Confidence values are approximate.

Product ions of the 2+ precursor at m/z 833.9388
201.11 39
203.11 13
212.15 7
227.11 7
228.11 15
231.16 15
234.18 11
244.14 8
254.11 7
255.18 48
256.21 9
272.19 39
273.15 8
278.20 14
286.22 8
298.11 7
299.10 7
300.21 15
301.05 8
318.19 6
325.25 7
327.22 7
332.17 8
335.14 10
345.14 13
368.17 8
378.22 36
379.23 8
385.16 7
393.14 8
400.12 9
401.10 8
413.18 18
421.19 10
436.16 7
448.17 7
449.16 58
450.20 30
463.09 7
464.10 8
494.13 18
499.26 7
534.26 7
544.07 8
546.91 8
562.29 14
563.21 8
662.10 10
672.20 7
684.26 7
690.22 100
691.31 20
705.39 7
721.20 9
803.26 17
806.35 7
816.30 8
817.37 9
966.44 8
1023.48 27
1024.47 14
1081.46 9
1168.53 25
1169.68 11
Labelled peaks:
mz,ion
234.18,y_2 +SK
335.14,y_3 +T
448.17,y_4 +I
705.39,y_7 +SGL
806.35,y_8 +T
1081.46,y_11 +GSM
1168.53,y_12 +S
286.22,b_3 +TAL
400.12,b_4 +N
499.26,b_5 +V
318.19,y_3-NH3
1169.68,y_12 isotope
Putative peptide: TALNVSGSMTSGLITSK (prob. 90%)
Chemical formula: C69H123N19O26S | Theoretical neutral mass: 1665.8607 Da | Explained intensity: 13% | Cleavages seen: 9 of 16 | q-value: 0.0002 | Precursor neutral mass: 1665.863 Da

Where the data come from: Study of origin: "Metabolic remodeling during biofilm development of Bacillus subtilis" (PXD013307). Sample from Bacillus subtilis subsp. subtilis NCIB 3610 = ATCC 6051 = DSM 10. Conditions of this sample: strain: NCIB 3610; material: pellicle biofilm cells; time: 32 h. The protease used was trypsin. Spectra were acquired by HCD fragmentation. Fragments were measured at unit resolution, so match them within 0.5 m/z.